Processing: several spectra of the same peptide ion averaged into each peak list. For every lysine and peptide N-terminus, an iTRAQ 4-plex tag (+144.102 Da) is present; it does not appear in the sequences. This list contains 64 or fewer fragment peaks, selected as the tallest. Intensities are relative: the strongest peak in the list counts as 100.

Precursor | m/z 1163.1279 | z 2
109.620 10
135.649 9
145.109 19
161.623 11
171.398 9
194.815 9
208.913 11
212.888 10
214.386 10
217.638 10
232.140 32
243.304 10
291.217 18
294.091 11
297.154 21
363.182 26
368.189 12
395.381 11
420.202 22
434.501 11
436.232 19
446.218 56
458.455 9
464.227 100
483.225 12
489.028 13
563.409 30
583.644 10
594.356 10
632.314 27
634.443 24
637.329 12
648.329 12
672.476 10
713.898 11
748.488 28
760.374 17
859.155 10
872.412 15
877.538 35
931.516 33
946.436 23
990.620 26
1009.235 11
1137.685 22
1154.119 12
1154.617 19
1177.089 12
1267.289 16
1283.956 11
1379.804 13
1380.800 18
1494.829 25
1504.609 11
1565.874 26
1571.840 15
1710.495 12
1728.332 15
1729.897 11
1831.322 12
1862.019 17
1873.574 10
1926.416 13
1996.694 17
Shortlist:
1) SMTPAQADLEFLENAKK - confident
Molecular formula: C94[13C]9H169N24[15N]3O31S
Peak labels: 145.109 intact tag, 232.140 b1, 291.217 y1, 297.154 internal-PAQ, 363.182 b2, 368.189 internal-PAQA, 436.232 a3, 446.218 b3-H2O, 464.227 b3, 483.225 internal-PAQAD, 563.409 y2, 632.314 b5, 634.443 y3, 748.488 y4, 760.374 b6, 877.538 y5, 931.516 y14++, 946.436 b8, 990.620 y6, 1137.685 y7, 1154.119 p-H2O++, 1154.617 p-NH3++, 1379.804 y9, 1380.800 y9 isotope, 1494.829 y10, 1565.874 y11, 1862.019 y14

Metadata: Organism of origin: Plasmodium falciparum. Fragmentation technique: HCD.